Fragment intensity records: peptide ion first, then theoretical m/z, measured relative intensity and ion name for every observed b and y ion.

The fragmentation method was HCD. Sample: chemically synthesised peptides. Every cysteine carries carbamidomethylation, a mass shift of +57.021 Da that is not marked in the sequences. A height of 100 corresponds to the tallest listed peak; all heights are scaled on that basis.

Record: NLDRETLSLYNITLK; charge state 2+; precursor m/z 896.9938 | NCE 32
147.113 44 y1
228.134 14 b2
260.197 42 y2
343.161 2 b3
361.245 60 y3
465.238 10 b8++
474.329 16 y4
499.262 7 b4
521.780 12 b9++
588.372 13 y5
603.312 19 b10++
628.305 5 b5
660.333 25 b11++
716.875 24 b12++
725.917 22 y12++
729.353 10 b6
751.435 11 y6
767.399 22 b13++
783.430 4 y13++
823.941 3 b14++
842.437 30 b7
864.519 4 y7
929.469 41 b8
951.551 9 y8
1042.553 100 b9
1064.635 5 y9
1165.683 4 y10
1205.616 66 b10
1294.725 4 y11
1319.659 93 b11
1432.743 31 b12
1533.791 31 b13
1646.875 15 b14

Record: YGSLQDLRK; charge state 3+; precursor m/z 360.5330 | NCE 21
147.113 1 y1
208.653 4 y3++
221.092 4 b2
303.214 1 y2
308.124 1 b3
330.195 3 y5++
386.737 8 y6++
416.298 4 y3
430.253 21 y7++
458.764 100 y8++
531.325 6 y4
659.383 5 y5

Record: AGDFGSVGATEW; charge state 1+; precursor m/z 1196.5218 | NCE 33
129.066 18 b2
205.097 79 y1
244.093 100 b3
334.140 16 y2
391.161 21 b4
435.187 13 y3
448.183 51 b5
506.225 4 y4
535.215 47 b6
563.246 11 y5
634.283 15 b7
662.314 4 y6
691.305 11 b8
749.346 2 y7
762.342 6 b9
863.389 1 b10

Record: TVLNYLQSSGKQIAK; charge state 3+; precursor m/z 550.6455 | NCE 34
147.113 21 y1
201.123 100 b2
218.150 32 y2
314.207 6 b3
331.234 9 y3
366.224 1 y7++
409.740 3 y8++
428.250 1 b4
459.293 11 y4
473.769 13 y9++
530.311 31 y10++
587.388 3 y5
591.314 3 b5
611.843 40 y11++
644.409 19 y6
660.351 11 b12++
668.865 40 y12++
716.893 10 b13++
725.407 70 y13++
731.441 28 y7
774.941 3 y14++
818.473 82 y8
946.532 58 y9
1006.520 3 b9
1059.616 38 y10
1222.679 13 y11